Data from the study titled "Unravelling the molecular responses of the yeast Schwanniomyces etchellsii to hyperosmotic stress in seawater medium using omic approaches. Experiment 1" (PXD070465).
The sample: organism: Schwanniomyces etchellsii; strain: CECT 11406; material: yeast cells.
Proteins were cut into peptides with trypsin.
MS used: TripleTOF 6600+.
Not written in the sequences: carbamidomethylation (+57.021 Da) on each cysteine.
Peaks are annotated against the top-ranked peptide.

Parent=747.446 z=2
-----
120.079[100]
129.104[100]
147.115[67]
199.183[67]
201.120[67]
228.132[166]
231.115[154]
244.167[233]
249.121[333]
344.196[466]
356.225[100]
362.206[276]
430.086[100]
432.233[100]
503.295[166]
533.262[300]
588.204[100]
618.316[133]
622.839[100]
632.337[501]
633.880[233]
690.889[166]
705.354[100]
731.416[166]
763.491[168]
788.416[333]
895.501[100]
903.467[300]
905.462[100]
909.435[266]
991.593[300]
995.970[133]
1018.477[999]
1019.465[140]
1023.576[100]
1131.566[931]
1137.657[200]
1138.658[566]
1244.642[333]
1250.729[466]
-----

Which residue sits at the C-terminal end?
K (lysine).

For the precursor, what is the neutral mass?
1492.877 Da = 2 × (m/z − 1.00728).

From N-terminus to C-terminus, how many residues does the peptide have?
It contains 13 residues.

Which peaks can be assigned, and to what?
ion	m/z
immonium F	120.079
y1	147.115
b2	228.132
y2	244.167
b3	356.225
b4	503.295
b5	618.316
y11²⁺	633.880
b6	731.416
y7	763.491
b7	788.416
y9	991.593
b10	1137.657
y10	1138.658
b11	1250.729

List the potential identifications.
{"INKFDLGVHLLPK": 0.99}

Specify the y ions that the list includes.
y1, y2, y7, y9, y10 and y11.

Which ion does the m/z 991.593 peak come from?
The peak at m/z 991.593 comes from y9, that is, the last 9 residues (DLGVHLLPK), charge 1+.

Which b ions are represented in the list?
b2, b3, b4, b5, b6, b7, b10 and b11.

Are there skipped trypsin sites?
Yes, 1: after K3.